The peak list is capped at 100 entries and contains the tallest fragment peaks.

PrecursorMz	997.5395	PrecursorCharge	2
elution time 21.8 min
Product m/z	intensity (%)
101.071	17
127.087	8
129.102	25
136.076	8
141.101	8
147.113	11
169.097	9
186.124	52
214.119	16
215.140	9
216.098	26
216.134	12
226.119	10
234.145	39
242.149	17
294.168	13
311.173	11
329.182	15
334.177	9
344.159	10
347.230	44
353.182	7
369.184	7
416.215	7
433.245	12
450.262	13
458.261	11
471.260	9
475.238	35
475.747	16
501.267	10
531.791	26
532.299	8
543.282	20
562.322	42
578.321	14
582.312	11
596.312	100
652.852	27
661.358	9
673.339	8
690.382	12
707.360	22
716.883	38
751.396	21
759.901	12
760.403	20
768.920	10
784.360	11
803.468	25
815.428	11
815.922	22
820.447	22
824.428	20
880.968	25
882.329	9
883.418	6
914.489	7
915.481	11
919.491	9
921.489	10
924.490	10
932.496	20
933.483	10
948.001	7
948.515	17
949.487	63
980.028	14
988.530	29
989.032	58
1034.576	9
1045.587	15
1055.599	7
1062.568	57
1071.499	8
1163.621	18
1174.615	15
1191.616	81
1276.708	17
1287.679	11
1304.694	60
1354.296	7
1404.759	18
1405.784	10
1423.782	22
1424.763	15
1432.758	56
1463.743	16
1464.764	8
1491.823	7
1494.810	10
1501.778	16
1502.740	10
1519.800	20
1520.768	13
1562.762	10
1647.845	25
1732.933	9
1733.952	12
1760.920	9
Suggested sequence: RHGVQELEIELQSQLSK
Est. probability: 99%
Lower-ranked matches: n/a
PTMs: none | Formula: C85H144N26O29 | Precursor error: +2.6 ppm | Intensity explained: 74% | Protein: Keratin, type I cytoskeletal 9 (KRT9, P35527) | Protein positions: 374-390 | Observed mass: 1993.064 Da | Termini: one end was not made by the enzyme
Explained peaks:
101.07	Q immonium
129.10	y1-H2O
147.11	y1
216.10	int(QS)
216.13	y2-H2O
234.15	y2
242.15	int(LQ)
294.17	b2
311.17	int(LQS-H2O)
329.18	int(LQS)
344.16	int(QSQ)
347.23	y3
416.22	int(SQLS)
450.26	b4
458.26	y4-NH3
475.24	b8^2+
531.79	b9^2+
562.32	y5
578.32	b5
596.31	b10^2+
652.85	b11^2+
690.38	y6
707.36	b6
716.88	b12^2+
751.40	b13-H2O^2+
760.40	b13^2+
803.47	y7
815.43	b14-H2O^2+
815.92	b14-NH3^2+
820.45	b7
824.43	b14^2+
880.97	b15^2+
914.49	y8-H2O
915.48	y8-NH3
919.49	y16^2+
921.49	a8
924.49	b16^2+
932.50	y8
949.49	b8
988.53	parent-H2O^2+
989.03	parent-NH3^2+
1034.58	a9
1045.59	y9
1062.57	b9
1163.62	a10
1174.62	y10
1191.62	b10
1276.71	a11
1287.68	b11-NH3
1304.69	b11
1404.76	a12
1432.76	b12
1501.78	b13-H2O
1502.74	b13-NH3
1519.80	b13
1647.85	b14
1732.93	a15
1760.92	b15

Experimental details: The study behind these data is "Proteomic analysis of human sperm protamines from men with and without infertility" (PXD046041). The sample under study is from Homo sapiens. The proteins had been digested by trypsin. Instrument for these spectra: Orbitrap Fusion Lumos.